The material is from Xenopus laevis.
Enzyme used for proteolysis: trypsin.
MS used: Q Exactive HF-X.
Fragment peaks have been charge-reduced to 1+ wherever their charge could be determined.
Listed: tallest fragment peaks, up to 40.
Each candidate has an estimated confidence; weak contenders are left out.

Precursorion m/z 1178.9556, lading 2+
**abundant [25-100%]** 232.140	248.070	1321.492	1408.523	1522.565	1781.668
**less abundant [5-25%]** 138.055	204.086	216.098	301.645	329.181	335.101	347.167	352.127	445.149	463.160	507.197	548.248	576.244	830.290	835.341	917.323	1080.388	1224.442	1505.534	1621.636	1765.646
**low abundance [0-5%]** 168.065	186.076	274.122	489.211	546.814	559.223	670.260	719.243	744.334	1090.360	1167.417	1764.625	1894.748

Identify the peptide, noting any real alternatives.
SC(cam)SQIC(cam)VNSPGSYSC(cam)YC(cam)DGR
Confidence: 99%

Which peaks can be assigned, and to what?
m/z 216.10: int(SQ)
m/z 232.14: y2
m/z 248.07: b2
m/z 274.12: int(IC(cam))
m/z 329.18: int(SQI)
m/z 335.10: b3
m/z 347.17: y3
m/z 445.15: b4-H2O
m/z 463.16: b4
m/z 489.21: int(C(cam)SQI)
m/z 507.20: y4
m/z 548.25: a5
m/z 559.22: b5-NH3
m/z 576.24: b5
m/z 670.26: y5
m/z 719.24: b6-NH3
m/z 830.29: y6
m/z 835.34: b7
m/z 917.32: y7
m/z 1080.39: y8
m/z 1167.42: y9
m/z 1224.44: y10
m/z 1321.49: y11
m/z 1408.52: y12
m/z 1505.53: y13-NH3
m/z 1522.57: y13
m/z 1621.64: y14
m/z 1764.63: y15-NH3
m/z 1781.67: y15
m/z 1894.75: y16

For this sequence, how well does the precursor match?
The expected m/z is 1178.9561, making the error -0.4 ppm.

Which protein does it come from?
Vitamin K-dependent protein S (pros1.L, A0A8J0UCB6), residues 297 to 316.

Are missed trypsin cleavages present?
There are none.

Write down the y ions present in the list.
y2, y3, y4, y5, y6, y7, y8, y9, y10, y11, y12, y13, y14, y15 and y16.